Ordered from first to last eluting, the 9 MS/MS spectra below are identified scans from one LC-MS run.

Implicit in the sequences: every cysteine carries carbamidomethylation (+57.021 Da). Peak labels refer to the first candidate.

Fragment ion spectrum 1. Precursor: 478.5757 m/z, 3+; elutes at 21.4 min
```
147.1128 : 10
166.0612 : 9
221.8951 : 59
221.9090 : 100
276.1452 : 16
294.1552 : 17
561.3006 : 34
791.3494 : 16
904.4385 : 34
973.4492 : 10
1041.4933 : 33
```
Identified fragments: 904.4385: y(8), 561.3006: y(5), 1041.4933: y(9), 294.1552: int. GVH, 791.3494: y(7), 147.1128: y(1)
Best hit: VGVHHLDDAQQSK (90%)
Modifications: none
Stretches of unproven order: V1-H4, A9-S12

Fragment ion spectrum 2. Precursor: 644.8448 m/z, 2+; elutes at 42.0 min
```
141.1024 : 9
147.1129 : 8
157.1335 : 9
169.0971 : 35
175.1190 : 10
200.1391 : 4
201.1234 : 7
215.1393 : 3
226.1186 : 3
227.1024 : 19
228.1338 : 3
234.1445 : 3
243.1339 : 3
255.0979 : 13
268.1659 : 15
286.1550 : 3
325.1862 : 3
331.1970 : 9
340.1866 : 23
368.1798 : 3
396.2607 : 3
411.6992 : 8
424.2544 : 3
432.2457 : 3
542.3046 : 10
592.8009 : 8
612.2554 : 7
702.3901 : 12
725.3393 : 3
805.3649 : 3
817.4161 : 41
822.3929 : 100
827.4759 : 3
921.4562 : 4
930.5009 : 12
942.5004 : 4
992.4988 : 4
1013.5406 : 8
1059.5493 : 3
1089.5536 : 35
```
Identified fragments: 822.3929: y(7), 1089.5536: y(10), 268.1659: int. PAV, 175.1190: y(1), 411.6992: y(7)++, 612.2554: y(5), 200.1391: b(2), 992.4988: y(9), 921.4562: y(8), 805.3649: y(7)-NH3, 725.3393: y(6), 325.1862: int. PIGG, 396.2607: int. KPAV, 228.1338: int. IGG
Best hit: AKPAVPIGGCYR (90%); alternatively AKPAVPLGGCYR (5%)
Modifications: only the fixed ones
Stretches of unproven order: A1-K2, G8-Y11

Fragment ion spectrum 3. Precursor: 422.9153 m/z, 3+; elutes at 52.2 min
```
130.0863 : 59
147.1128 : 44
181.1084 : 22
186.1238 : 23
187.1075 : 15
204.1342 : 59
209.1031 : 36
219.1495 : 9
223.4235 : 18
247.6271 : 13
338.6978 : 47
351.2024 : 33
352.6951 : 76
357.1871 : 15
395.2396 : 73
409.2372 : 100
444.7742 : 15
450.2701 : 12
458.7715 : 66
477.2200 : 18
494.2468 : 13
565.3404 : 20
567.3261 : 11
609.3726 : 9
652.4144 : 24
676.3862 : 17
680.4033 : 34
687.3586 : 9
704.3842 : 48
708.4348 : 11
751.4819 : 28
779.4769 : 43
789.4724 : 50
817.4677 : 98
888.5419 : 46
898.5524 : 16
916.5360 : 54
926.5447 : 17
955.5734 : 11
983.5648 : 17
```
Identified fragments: 409.2372: b(7)++, 817.4677: b(7), 352.6951: b(6)++, 458.7715: b(8)++, 130.0863: y(1)-NH3, 204.1342: y(2), 916.5360: b(8), 789.4724: a(7), 704.3842: b(6), 888.5419: a(8), 147.1128: y(1), 209.1031: b(2), 351.2024: y(3), 186.1238: y(2)-H2O, 181.1084: a(2), 565.3404: y(10)++, 477.2200: b(4)-NH3, 676.3862: a(6), 357.1871: int. AER, 187.1075: y(2)-NH3, 247.6271: b(4)++, 494.2468: b(4), 450.2701: y(4), 687.3586: b(6)-NH3
Best hit: HAERPLIVFGK (99%)
Modifications: none
Stretches of unproven order: E3-R4, P5-L6

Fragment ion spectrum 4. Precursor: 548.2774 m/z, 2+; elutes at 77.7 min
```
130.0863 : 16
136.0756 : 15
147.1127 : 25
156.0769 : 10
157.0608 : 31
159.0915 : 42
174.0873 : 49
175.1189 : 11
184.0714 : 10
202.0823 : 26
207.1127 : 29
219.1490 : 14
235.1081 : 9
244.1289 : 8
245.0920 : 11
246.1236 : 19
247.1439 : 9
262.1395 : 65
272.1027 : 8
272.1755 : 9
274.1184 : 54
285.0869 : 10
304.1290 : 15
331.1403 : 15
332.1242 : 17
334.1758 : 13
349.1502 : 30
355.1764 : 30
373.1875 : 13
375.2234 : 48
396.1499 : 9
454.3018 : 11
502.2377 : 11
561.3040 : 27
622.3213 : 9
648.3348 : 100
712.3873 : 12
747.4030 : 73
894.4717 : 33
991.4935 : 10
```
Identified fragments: 648.3348: y(5), 747.4030: y(6), 262.1395: y(2), 274.1184: int. SW, 174.0873: a(2), 375.2234: y(3), 159.0915: imm. W, 894.4717: y(7), 355.1764: int. VSW-H2O, 349.1502: b(3), 207.1127: int. SF-CO, 561.3040: y(4), 202.0823: b(2), 147.1127: y(1), 246.1236: int. SW-CO, 332.1242: b(3)-NH3, 130.0863: y(1)-NH3, 331.1403: b(3)-H2O, 219.1490: int. FV-CO, 373.1875: int. VSW, 334.1758: int. SFV, 184.0714: b(2)-H2O, 247.1439: int. FV, 235.1081: int. SF, 244.1289: y(2)-H2O
Best hit: NSFVSWIDK (99%)
Modifications: none
Stretches of unproven order: N1-S2

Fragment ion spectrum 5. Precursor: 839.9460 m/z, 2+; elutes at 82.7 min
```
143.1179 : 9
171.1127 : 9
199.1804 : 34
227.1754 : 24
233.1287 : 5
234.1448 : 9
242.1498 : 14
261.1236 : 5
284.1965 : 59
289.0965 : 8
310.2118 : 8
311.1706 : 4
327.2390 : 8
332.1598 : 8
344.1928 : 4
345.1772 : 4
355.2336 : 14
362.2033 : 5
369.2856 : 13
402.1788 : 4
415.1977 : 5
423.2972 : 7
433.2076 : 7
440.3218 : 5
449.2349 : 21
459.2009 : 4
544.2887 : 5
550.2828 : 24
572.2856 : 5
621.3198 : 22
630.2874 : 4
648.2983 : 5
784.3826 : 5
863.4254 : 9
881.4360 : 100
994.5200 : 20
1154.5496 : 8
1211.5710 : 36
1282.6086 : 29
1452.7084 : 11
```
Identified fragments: 881.4360: y(8), 284.1965: b(3), 1211.5710: y(11), 199.1804: a(2), 1282.6086: y(12), 227.1754: b(2), 550.2828: y(5), 621.3198: y(6), 449.2349: y(4), 994.5200: y(9), 355.2336: int. LGLA, 242.1498: int. GLA, 1452.7084: y(14), 863.4254: y(8)-H2O, 143.1179: int. LG-CO, 171.1127: int. LG, 234.1448: y(2), 1154.5496: y(10), 289.0965: int. AGC, 332.1598: int. PYA, 433.2076: int. PYAT, 261.1236: int. PY, 233.1287: int. PY-CO, 784.3826: y(7), 648.2983: int. PYATSQ, 362.2033: y(3), 345.1772: y(3)-NH3, 402.1788: int. LAGC, 344.1928: y(3)-H2O
Best hit: LLGLAGCLPYATSQSK (99%)
Modifications: only the fixed ones
Stretches of unproven order: S15-K16

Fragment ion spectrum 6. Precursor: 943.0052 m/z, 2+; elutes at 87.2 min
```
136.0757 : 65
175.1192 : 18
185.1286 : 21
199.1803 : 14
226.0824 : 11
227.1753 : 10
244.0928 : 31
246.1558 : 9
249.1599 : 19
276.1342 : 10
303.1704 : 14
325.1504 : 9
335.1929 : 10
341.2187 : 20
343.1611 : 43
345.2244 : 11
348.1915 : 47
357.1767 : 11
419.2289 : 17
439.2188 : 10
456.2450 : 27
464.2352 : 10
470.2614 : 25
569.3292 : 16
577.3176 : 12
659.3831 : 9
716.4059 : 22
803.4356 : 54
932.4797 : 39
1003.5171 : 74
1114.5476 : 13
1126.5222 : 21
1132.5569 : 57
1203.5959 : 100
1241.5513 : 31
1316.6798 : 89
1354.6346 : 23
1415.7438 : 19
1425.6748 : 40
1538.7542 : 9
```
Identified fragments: 1203.5959: y(13), 1316.6798: y(14), 1003.5171: y(11), 1132.5569: y(12), 803.4356: y(9), 343.1611: int. NEV, 932.4797: y(10), 244.0928: int. NE, 456.2450: int. INEV, 470.2614: b(4), 716.4059: y(8), 341.2187: b(3), 1415.7438: y(15), 175.1192: y(1), 569.3292: b(5), 199.1803: a(2), 1114.5476: y(12)-H2O, 357.1767: int. INE, 345.2244: y(3), 226.0824: int. NE-H2O, 227.1753: b(2), 325.1504: int. NEV-H2O, 659.3831: y(7), 246.1558: y(2)
Best hit: LINEVLAEAESGGSGIVAR (99%)
Modifications: none
Stretches of unproven order: G13-I16
Likely also present: LAYIALDYEQELETSK, charge 2, m/z 943.47; its peaks: 185.1286: b(2), 335.1929: y(3), 348.1915: b(3), 464.2352: y(4), 577.3176: y(5), 1126.5222: y(9), 1241.5513: y(10), 1354.6346: y(11), 1425.6748: y(12), 1538.7542: y(13)

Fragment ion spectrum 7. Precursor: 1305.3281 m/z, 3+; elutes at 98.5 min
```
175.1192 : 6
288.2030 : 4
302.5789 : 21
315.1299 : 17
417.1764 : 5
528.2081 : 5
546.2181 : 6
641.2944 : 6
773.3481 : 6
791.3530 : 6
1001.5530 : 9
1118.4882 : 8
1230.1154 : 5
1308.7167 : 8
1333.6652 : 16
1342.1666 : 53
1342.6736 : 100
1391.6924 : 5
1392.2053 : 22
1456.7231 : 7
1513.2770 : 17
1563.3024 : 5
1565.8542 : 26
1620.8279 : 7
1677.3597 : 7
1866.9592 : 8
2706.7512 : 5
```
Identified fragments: 1342.6736: y(24)++ M+1, 1342.1666: y(24)++, 1565.8542: y(13), 315.1299: b(3), 1333.6652: y(24)-NH3++, 1001.5530: y(8), 1866.9592: y(15), 1308.7167: y(11), 1456.7231: b(13), 546.2181: b(5)-NH3, 175.1192: y(1), 773.3481: b(7)-H2O, 791.3530: b(7), 288.2030: y(2)
Best hit: QDAFTLDVLEVPQGSGSGFVWDKEGHIVTNYHVIR (90%)
Modifications: none
Stretches of unproven order: Q1-A3, F4-D7, V8-V11, P12-Q13, G14-V20, W21-D22, K23-E24, G25-I27, V28-V33

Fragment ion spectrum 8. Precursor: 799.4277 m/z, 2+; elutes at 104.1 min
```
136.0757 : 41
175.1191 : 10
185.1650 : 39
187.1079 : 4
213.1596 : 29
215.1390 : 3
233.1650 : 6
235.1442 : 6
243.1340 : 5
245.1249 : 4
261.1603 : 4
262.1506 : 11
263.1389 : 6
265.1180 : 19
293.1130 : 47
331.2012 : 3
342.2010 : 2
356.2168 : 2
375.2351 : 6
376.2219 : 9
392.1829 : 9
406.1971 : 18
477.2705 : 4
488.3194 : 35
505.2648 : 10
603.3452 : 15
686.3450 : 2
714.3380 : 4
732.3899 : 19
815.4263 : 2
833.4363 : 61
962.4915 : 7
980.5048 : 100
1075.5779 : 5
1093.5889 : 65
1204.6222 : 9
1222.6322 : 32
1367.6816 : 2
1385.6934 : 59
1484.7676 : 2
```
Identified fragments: 980.5048: y(8), 1093.5889: y(9), 833.4363: y(7), 1385.6934: y(11), 293.1130: int. YE, 136.0757: imm. Y, 185.1650: a(2), 488.3194: y(4), 1222.6322: y(10), 213.1596: b(2), 265.1180: int. YE-CO, 732.3899: y(6), 406.1971: int. YEL, 603.3452: y(5), 262.1506: y(2), 505.2648: b(4), 175.1191: y(1), 1204.6222: y(10)-H2O, 376.2219: b(3), 392.1829: int. VYE, 962.4915: y(8)-H2O, 233.1650: int. LF-CO, 375.2351: y(3), 263.1389: int. VY, 235.1442: int. VY-CO, 243.1340: int. EL, 1075.5779: y(9)-H2O, 245.1249: y(2)-NH3, 477.2705: a(4), 261.1603: int. LF, 215.1390: int. EL-CO, 815.4263: y(7)-H2O, 1484.7676: y(12), 342.2010: int. DLI, 1367.6816: y(11)-H2O
Best hit: LVYELFTEDLISR (99%)
Modifications: none
Stretches of unproven order: none

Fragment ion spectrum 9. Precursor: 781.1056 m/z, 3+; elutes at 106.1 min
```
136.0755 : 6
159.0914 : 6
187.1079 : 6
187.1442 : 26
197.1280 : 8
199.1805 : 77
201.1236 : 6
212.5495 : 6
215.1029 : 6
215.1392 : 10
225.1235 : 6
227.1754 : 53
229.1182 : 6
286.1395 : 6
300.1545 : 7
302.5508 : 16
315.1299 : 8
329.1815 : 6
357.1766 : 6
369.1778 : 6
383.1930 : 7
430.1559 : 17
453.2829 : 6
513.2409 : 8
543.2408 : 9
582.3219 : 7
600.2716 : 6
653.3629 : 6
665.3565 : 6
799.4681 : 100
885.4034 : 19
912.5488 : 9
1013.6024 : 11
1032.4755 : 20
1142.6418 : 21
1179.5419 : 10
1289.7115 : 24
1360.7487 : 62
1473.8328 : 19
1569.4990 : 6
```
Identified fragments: 799.4681: y(7), 199.1805: a(2), 1360.7487: y(12), 227.1754: b(2), 187.1442: int. TI-CO, 1289.7115: y(11), 1142.6418: y(10), 1473.8328: y(13), 1013.6024: y(9), 215.1392: int. TI, 912.5488: y(8), 315.1299: int. DAGA, 197.1280: int. TI-H2O, 582.3219: int. PNKLE, 300.1545: int. ADL, 653.3629: int. PNKLEA, 201.1236: y(2)-NH3, 215.1029: int. VD, 453.2829: int. IPNK, 187.1079: int. VD-CO, 357.1766: int. GADL, 229.1182: int. DL, 329.1815: y(3)-H2O, 286.1395: int. VDA
Best hit: ILVDAGADLIAFETIPNKLEAK (90%)
Modifications: none
Stretches of unproven order: V3-L9, P16-K22

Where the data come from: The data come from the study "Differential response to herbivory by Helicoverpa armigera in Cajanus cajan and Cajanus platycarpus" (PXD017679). Biological source: Cajanus cajan. Experimental condition: material: leaf. Digestion: trypsin. Mass spectrometer: Q Exactive HF.